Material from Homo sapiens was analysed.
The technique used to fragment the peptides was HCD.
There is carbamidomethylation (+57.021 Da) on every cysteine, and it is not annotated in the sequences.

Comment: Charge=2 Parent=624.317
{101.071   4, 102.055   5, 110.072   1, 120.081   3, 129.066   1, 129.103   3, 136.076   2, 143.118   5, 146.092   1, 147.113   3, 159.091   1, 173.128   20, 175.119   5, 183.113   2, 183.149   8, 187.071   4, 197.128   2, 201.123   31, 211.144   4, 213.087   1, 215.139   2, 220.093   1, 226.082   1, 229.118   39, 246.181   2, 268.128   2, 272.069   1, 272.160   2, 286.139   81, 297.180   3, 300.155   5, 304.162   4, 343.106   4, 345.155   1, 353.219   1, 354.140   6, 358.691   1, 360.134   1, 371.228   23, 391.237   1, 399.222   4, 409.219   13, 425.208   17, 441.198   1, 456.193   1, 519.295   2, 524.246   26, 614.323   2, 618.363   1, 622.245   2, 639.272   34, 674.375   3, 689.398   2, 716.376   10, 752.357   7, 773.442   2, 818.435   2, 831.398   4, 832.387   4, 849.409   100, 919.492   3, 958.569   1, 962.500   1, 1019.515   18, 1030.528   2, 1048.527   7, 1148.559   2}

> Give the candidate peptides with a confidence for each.
VEGLPIN[Deamidated]DFSR
Conf.: 0.99

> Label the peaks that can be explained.
y(1) = 175.119, y(3) = 409.219, y(4) = 524.246, y(5) = 639.272, y(6) = 752.357, y(7) = 849.409, y(7)²⁺ = 425.208, y(8) = 962.500, y(9) = 1019.515, y(10) = 1148.559, b(2) = 229.118, b(3) = 286.139, b(4) = 399.222, y(5)-NH3 = 622.245, y(7)-H2O = 831.398, y(7)-NH3 = 832.387, b(3)-H2O = 268.128, a(2) = 201.123, a(4) = 371.228, int LP-CO = 183.149, int EG = 187.071, int LP = 211.144, int EGL = 300.155, int PIN[Deamidated]D = 441.198, immonium E = 102.055, immonium F = 120.081